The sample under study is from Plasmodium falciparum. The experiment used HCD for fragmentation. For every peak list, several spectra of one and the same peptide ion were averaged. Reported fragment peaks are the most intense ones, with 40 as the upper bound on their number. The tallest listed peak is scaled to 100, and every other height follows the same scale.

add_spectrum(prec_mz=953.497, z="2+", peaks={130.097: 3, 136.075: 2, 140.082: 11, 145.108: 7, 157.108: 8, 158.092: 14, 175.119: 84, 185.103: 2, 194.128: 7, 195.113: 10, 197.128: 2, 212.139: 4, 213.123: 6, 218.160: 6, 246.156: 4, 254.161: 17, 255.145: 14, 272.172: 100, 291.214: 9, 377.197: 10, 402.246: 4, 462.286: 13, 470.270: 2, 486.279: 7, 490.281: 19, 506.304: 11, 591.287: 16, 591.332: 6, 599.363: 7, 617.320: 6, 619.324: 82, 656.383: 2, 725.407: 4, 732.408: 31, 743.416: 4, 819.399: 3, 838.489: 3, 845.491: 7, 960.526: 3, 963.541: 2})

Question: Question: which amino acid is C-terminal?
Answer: Arginine [R].

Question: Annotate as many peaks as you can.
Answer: y1 at 175.119 | y2 at 272.172 | y5 at 591.287 | y7 at 819.399 | b1 at 246.156 | b2 at 377.197 | b3 at 490.281 | b4 at 619.324 | b5 at 732.408 | b6 at 845.491 | y1-H2O at 157.108 | y1-NH3 at 158.092 | y2-H2O at 254.161 | y2-NH3 at 255.145 | a1 at 218.160 | a3 at 462.286 | a4 at 591.332 | cleaved tag at 145.108

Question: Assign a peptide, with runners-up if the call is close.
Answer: [iTRAQ4plex]-TMLELINQLDGFDPR
Match confidence: 99%

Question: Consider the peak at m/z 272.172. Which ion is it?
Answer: You are looking at y2 at m/z 272.172, which corresponds to the last 2 residues (PR), charge 1+.

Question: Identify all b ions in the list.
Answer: b1, b2, b3, b4, b5 and b6.

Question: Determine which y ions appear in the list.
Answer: y1, y2, y5 and y7.